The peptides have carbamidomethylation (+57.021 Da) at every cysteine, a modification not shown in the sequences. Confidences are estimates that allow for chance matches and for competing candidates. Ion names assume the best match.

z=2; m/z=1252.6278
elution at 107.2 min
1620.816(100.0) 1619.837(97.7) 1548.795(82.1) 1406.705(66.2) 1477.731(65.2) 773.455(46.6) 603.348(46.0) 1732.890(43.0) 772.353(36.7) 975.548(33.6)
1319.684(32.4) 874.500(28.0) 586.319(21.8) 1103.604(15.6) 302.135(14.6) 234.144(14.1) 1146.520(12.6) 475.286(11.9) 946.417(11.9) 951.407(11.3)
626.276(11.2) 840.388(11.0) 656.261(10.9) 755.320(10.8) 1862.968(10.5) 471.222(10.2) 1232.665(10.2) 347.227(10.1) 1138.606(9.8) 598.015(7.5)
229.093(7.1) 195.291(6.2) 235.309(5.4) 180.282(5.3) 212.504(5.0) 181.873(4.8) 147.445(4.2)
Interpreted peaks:
229.093 → internal-NN
234.144 → y2
302.135 → b3
347.227 → y3
471.222 → internal-LNNE
475.286 → y4
586.319 → y5-NH3
603.348 → y5
626.276 → b6-NH3
755.320 → b7-NH3
772.353 → b7
773.455 → y7
874.500 → y8
975.548 → y9
1103.604 → y10
1232.665 → y11
1319.684 → y12
1406.705 → y13
1477.731 → y14
1548.795 → y15
1619.837 → y16
1732.890 → y17
Best candidate: VSDLNNEIAAASSEQTTGIQQISK [99%]
Elemental formula: C103H174N30O42 | Calculated monoisotopic mass: 2503.2402 Da | Share of listed intensity explained: 77% | Backbone bonds with an ion: 16 of 23 | Neutral mass: 2503.241 Da

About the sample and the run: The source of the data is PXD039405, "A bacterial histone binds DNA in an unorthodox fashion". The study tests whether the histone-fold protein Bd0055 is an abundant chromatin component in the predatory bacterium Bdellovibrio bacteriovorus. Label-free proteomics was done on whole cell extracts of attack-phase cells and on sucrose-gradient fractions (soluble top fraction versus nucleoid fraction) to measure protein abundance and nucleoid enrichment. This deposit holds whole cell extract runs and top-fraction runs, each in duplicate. Digestion: trypsin. The peptide ions were fragmented by HCD.